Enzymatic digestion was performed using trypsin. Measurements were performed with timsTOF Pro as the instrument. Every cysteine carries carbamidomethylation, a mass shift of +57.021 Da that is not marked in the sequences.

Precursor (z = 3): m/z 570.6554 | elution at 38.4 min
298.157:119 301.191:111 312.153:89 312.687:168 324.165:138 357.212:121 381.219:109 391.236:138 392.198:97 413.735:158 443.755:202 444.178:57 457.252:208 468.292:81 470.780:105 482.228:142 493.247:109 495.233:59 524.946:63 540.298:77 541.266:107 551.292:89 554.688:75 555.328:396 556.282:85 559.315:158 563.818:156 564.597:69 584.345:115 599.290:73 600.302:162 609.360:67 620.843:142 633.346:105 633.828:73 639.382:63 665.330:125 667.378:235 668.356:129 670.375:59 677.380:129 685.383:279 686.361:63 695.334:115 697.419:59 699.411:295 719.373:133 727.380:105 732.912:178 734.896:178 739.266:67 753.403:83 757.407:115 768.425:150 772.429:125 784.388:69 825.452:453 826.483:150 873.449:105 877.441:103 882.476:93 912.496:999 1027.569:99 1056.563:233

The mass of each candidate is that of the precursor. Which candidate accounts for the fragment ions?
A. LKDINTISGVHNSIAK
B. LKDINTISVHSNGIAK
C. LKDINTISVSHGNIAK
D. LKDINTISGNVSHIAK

Candidate D, LKDINTISGNVSHIAK. b and y ions matched: 10 for A, 9 for B, 10 for C and 13 for D.

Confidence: very strong, 99%
Fragment ions:
- 324.17: int. VSH
- 357.21: b_3
- 468.29: y_4
- 555.33: y_5
- 563.82: y_11 2+
- 584.35: b_5
- 620.84: y_12 2+
- 667.38: b_6-H2O
- 668.36: b_6-NH3
- 677.38: y_13 2+
- 685.38: b_6
- 734.90: y_14 2+
- 768.43: y_7
- 825.45: y_8
- 912.50: y_9
- 1056.56: b_10